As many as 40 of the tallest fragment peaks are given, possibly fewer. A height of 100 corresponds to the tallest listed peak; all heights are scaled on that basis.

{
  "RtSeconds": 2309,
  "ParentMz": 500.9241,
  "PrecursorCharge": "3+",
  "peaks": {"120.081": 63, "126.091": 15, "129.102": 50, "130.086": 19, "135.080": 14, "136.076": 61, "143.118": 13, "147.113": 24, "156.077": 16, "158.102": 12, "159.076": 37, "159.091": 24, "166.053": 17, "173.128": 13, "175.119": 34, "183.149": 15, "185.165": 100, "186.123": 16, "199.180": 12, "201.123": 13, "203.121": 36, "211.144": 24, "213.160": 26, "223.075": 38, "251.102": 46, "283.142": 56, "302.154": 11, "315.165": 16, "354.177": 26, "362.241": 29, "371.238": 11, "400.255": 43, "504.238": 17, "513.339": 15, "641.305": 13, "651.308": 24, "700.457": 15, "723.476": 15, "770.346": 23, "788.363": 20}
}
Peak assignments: 120.08 = imm(F), 129.10 = y1-H2O+, 130.09 = y1-NH3+, 147.11 = y1+, 159.09 = imm(W), 185.17 = a2+, 213.16 = b2+, 315.17 = int. NSL, 504.24 = y5+, 651.31 = y6+, 788.36 = y7+
Sequence: LVNSLWHFGGNEK (very likely, 90%)
PTMs: none | Calculated monoisotopic mass: 1499.7521 Da | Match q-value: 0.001 | Organism: Mus musculus

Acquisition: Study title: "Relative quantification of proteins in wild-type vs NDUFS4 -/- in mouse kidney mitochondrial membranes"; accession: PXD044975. Species of origin: Mus musculus. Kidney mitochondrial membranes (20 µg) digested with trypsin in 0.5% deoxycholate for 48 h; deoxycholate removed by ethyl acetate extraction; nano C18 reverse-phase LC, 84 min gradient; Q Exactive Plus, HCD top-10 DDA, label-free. The sample: material: kidney mitochondrial membranes; genotype: wild type; health: healthy; time: age 4-5 weeks. The peptides result from digestion with trypsin. Note that fragmentation was by HCD.